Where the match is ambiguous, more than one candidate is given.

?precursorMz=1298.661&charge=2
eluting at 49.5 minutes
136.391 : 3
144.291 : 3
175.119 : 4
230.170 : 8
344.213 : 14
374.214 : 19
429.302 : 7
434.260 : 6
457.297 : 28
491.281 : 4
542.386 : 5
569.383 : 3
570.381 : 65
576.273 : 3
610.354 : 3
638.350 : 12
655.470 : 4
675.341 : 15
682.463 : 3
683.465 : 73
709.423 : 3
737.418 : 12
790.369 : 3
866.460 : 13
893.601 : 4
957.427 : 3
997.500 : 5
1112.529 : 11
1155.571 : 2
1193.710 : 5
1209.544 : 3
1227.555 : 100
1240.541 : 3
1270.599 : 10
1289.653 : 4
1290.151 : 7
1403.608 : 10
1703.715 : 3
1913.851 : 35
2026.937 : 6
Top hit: (tmt)-NLIIPLGQDYGTYEDVSDQAR - secure, 99%
Chemical formula: C111[13C]4H179N28[15N]O39; Calculated mass: 2595.3020 Da; Share of listed intensity explained: 63%; Cleavages seen: 12 of 20; Residues whose order the peaks leave open: P5-L6, G7-D9, G11-E14, S17-D18, Q19-A20
What each peak is:
- 175.119: y1
- 230.170: whole tag
- 344.213: b1
- 374.214: y3
- 429.302: a2
- 457.297: b2
- 542.386: a3
- 570.381: b3
- 576.273: y5
- 655.470: a4
- 675.341: y6
- 683.465: b4
- 790.369: y7
- 893.601: b6
- 957.427: y17^2
- 1193.710: b9
- 1240.541: y11
- 1289.653: prec-H2O^2
- 1290.151: prec-NH3^2
- 1403.608: y12
- 1703.715: y15
- 1913.851: y17
- 2026.937: y18

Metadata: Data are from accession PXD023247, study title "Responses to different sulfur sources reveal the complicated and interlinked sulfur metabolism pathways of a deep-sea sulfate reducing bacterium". organism=Oceanidesulfovibrio marinus. Sample conditions: run type: fraction series; strain: CS1; material: cells. The digesting enzyme was trypsin. Instrument: Q Exactive Plus (fragmentation by HCD).